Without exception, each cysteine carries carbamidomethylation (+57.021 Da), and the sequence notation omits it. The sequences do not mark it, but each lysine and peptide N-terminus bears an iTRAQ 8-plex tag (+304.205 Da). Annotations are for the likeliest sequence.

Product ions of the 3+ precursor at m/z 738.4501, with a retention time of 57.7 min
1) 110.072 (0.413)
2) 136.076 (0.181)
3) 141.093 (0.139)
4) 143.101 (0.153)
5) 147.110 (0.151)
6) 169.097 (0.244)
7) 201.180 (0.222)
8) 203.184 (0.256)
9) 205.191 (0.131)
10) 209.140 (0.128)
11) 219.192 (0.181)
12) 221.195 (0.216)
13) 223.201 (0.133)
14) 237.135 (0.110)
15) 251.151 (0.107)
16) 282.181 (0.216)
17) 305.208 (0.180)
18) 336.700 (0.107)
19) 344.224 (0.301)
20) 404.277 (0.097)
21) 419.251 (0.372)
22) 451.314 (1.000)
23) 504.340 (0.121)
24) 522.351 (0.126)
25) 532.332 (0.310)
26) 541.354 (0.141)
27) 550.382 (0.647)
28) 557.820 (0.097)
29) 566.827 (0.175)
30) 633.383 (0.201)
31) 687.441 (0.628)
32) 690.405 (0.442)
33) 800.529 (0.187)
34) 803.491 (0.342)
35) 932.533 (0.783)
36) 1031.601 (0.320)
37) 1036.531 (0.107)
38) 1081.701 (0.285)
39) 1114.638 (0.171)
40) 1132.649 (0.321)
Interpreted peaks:
mz,ion
451.314,y1 +K
550.382,y2 +V
687.441,y3 +H
344.224,y3^2
800.529,y4 +L
1081.701,y7 +PAL
541.354,y7^2
419.251,b1 +N
532.332,b2 +L
633.383,b3 +T
690.405,b4 +G
803.491,b5 +L
932.533,b6 +E
1031.601,b7 +V
1132.649,b8 +T
1114.638,b8-18
504.340,a2
169.097,int. PA
209.140,int. HV-28
237.135,int. HV
251.151,int. LH
282.181,int. PAL
110.072,Imm-H
Proposed sequence: NLTGLEVTPALLHVK (99%)
Mods: only the fixed ones
Precursor mass error: -5.4 ppm
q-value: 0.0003
Measured neutral mass: 2212.328 Da
Order not fixed by the main ion series: P9-L11

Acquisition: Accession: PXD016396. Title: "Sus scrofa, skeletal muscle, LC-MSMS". Sample organism: Sus scrofa domesticus. Sample conditions: run type: fraction series; strain: Duroc x Landrace x Large White crossbred; material: longissimus dorsi skeletal muscle; multiplexed diets: control (1.31% lysine), lysine deficiency (0.83% lysine), lysine rescue, pooled reference; fraction: 8. Digest: trypsin. The fragmentation method was HCD, and the measurements were made on Orbitrap Fusion.